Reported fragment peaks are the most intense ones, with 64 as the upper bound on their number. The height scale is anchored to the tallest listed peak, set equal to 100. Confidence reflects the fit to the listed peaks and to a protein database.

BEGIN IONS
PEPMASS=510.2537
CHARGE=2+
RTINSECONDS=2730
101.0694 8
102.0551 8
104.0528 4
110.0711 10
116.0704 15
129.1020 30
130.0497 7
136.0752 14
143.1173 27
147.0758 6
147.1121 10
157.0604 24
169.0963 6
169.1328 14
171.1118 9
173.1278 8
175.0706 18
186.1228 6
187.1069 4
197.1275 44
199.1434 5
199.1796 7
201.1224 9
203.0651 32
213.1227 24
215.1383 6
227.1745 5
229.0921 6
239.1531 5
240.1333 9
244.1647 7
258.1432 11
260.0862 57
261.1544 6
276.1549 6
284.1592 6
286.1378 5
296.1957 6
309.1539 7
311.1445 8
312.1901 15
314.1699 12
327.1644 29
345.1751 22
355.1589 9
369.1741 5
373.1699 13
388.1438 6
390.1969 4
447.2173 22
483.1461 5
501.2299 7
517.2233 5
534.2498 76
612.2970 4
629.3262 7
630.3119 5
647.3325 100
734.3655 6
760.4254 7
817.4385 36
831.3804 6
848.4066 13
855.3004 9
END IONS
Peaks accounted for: 647.33 = y(6) | 534.25 = y(5) | 260.09 = b(3) | 817.44 = y(8) | 203.07 = b(2) | 129.10 = y(1)-18 | 143.12 = int. GL-28 | 345.18 = a(4) | 447.22 = y(4) | 175.07 = a(2) | 373.17 = b(4) | 258.14 = y(2)-18 | 147.11 = y(1) | 201.12 = int. LS | 171.11 = int. GL | 355.16 = b(4)-18 | 173.13 = int. LS-28 | 102.06 = immonium E | 199.18 = int. LL-28 | 629.33 = y(6)-18 | 276.15 = y(2) | 388.14 = int. SGNE | 286.14 = int. DGL | 630.31 = b(7) | 227.17 = int. LL | 517.22 = y(5)-17 | 390.20 = y(3) | 612.30 = b(7)-18
Hits:
1. SDGLLSGNEK - 0.90
Modifications: none
Molecular formula: C41H70N12O18
Observed mass: 1018.493 Da

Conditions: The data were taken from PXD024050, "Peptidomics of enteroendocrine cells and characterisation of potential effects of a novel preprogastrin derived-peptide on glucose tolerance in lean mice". The analysed material came from Mus musculus. Digestion: none; peptides measured without protease treatment. Spectra were acquired on Q Exactive.